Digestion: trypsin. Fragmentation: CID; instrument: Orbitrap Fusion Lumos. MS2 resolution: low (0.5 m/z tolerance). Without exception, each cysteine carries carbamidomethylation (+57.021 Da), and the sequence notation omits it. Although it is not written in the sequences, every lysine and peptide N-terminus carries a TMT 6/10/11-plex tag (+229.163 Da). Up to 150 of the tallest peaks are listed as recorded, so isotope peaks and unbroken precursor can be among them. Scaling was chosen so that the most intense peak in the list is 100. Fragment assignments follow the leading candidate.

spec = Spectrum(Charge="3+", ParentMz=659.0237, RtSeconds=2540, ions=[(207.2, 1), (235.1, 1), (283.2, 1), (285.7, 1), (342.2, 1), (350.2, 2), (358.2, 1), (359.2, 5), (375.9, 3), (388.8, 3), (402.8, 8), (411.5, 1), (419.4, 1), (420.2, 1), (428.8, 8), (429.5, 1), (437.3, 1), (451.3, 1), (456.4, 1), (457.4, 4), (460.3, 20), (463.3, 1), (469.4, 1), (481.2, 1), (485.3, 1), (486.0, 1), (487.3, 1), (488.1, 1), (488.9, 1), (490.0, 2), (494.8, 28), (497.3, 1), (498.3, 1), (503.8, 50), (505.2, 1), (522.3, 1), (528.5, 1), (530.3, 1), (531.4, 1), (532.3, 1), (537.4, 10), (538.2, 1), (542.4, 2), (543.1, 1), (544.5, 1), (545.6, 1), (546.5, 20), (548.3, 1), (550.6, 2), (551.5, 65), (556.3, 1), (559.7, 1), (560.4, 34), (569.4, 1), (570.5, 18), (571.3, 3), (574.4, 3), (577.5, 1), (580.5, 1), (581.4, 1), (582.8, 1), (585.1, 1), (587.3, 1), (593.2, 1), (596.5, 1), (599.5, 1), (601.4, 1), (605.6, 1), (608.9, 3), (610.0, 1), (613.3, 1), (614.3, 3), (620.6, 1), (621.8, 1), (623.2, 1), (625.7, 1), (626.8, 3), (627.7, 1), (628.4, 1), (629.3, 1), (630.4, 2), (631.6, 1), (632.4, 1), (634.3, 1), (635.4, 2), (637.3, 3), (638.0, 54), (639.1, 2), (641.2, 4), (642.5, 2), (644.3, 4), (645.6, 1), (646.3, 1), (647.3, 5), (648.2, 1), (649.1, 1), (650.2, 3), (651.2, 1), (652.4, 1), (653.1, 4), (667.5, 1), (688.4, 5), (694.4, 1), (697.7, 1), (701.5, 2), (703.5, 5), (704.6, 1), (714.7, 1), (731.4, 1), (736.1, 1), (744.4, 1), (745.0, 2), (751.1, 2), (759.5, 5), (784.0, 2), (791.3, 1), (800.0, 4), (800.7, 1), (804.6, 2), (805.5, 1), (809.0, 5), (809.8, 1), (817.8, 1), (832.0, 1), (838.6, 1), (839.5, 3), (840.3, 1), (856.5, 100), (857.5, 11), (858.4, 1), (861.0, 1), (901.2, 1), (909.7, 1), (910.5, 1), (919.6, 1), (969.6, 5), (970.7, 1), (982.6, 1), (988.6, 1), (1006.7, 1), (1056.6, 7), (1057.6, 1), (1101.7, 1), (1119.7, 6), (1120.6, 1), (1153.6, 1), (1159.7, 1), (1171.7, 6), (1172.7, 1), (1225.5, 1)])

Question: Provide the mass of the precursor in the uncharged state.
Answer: 1974.049 Da, calculated as (m/z − 1.00728) × 3.

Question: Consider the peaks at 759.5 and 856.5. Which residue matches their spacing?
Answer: Observed 97.0, residue mass 97.1, matched to proline (P).

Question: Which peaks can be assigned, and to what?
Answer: y3 359.2, b5++ 402.8, y8++ 428.8, b2 457.4, b6++ 460.3, b7-H2O++ 494.8, b7++ 503.8, b8-H2O++ 551.5, b8++ 560.4, b3 570.5, b3 isotope 571.3, y5 574.4, b9++ 608.9, parent-H2O+++ 653.1, y6 688.4, y13++ 703.5, y7 759.5, b13-H2O++ 800.0, b13++ 809.0, y8-NH3 839.5, y8-NH3 isotope 840.3, y8 856.5, y9 969.6, y9 isotope 970.7, y10 1056.6, y10 isotope 1057.6, b8 1119.7, b8 isotope 1120.6, y11 1171.7, y11 isotope 1172.7

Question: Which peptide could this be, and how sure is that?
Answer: QVLPHDSLPANSQPSR (confidence 99%)